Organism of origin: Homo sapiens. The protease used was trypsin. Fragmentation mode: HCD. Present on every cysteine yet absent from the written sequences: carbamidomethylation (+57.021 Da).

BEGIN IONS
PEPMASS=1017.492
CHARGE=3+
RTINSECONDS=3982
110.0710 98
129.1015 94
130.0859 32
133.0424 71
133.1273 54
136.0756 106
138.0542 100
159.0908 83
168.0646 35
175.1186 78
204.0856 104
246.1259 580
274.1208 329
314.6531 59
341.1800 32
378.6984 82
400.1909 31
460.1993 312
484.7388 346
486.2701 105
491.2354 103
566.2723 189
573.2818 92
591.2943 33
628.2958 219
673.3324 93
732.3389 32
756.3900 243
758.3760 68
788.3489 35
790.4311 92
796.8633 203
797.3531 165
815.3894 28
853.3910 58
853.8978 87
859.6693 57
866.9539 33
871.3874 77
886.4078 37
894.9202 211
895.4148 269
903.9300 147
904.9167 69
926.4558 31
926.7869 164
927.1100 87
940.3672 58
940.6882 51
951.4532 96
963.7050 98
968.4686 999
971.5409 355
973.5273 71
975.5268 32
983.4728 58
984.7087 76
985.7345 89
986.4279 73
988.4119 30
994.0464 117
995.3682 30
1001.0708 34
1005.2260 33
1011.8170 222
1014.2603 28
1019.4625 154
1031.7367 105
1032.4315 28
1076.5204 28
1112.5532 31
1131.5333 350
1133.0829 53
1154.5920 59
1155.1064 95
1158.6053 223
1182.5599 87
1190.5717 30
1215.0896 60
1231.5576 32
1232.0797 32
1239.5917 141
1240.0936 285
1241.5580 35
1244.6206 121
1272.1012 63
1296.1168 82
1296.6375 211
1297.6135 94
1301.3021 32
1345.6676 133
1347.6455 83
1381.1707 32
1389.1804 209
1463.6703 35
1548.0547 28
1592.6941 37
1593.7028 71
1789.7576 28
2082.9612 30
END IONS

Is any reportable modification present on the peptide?
No, there is none to report.

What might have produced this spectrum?
CIWLNSQFREEEITLYPDKHGCVR
Conf.: confident

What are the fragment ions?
[(110.0710, "imm H"), (133.0424, "a1"), (136.0756, "imm Y"), (159.0908, "imm W"), (175.1186, "y1"), (246.1259, "y4 2+"), (274.1208, "b2"), (314.6531, "y5 2+"), (341.1800, "int. PDK"), (378.6984, "y6 2+"), (460.1993, "b3"), (484.7388, "y8 2+"), (491.2354, "y4"), (566.2723, "y9 2+"), (573.2818, "b4"), (628.2958, "y5"), (673.3324, "y11 2+"), (732.3389, "b11 2+"), (756.3900, "y6"), (788.3489, "b12-NH3 2+"), (796.8633, "b12 2+"), (853.3910, "b13 2+"), (853.8978, "b13 2+ M+1"), (894.9202, "b14-H2O 2+"), (895.4148, "b14-NH3 2+"), (903.9300, "b14 2+"), (926.4558, "y22 3+"), (951.4532, "y8-NH3"), (968.4686, "y8"), (1011.8170, "p-NH3 3+"), (1131.5333, "y9"), (1182.5599, "y19 2+"), (1239.5917, "y20 2+"), (1240.0936, "y20 2+ M+1"), (1244.6206, "y10"), (1272.1012, "b20-NH3 2+"), (1296.1168, "y21 2+"), (1345.6676, "y11"), (1389.1804, "y22 2+"), (1463.6703, "b11"), (1592.6941, "b12"), (2082.9612, "b16")]